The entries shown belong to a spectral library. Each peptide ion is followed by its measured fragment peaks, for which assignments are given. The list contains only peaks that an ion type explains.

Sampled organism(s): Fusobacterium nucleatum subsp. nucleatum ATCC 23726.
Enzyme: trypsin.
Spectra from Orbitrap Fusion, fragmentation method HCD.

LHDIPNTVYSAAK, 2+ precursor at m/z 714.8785
(129.102, 3552) y1-H2O
(136.076, 1351) immonium Y
(147.113, 2324) y1
(218.150, 1088) y2
(223.156, 1542) a2
(251.151, 6769) b2
(313.151, 1307) PNT internal
(348.167, 1907) b3-H2O
(366.178, 10000) b3
(376.220, 1283) y4
(539.284, 2167) y5
(950.496, 5580) y9
(1063.580, 1115) y10
(1178.606, 1594) y11
Assignment confidence: 99%

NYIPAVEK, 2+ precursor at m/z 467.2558
(102.055, 875) immonium E
(129.102, 4019) y1-H2O
(130.086, 1909) y1-NH3
(136.076, 8057) immonium Y
(141.102, 1699) PA-CO internal
(147.113, 3298) y1
(169.097, 5239) PA internal
(183.149, 875) IP-CO internal
(211.144, 1087) IP internal
(250.119, 10000) a2
(258.145, 2321) y2-H2O
(268.166, 3188) PAV internal
(272.161, 931) y5^2
(276.156, 2347) y2
(278.114, 1923) b2
(282.182, 1824) IPA internal
(375.224, 2098) y3
(391.198, 963) b3
(397.209, 2302) PAVE internal
(446.261, 1103) y4
(543.314, 7578) y5
(656.398, 1522) y6
Assignment confidence: 99%

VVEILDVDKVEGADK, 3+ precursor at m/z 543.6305
(147.113, 2258) y1
(171.149, 10000) a2
(199.144, 2903) b2
(199.181, 3147) IL-CO internal
(201.124, 1818) VE-CO internal
(215.139, 7749) EI-CO internal
(227.176, 1028) IL internal
(229.119, 4202) VE internal
(243.134, 2944) EI internal
(262.140, 1294) y2
(328.187, 1505) b3
(342.203, 1371) VEI internal
(390.199, 2286) y4
(480.755, 1103) y9^2
(519.242, 2771) y5
(538.268, 1749) y10^2
(594.810, 2303) y11^2
(618.310, 2362) y6
(651.348, 1113) y12^2
(746.405, 2249) y7
(861.432, 3181) y8
(960.500, 1996) y9
(1075.526, 4099) y10
(1188.610, 2578) y11
Assignment confidence: 99%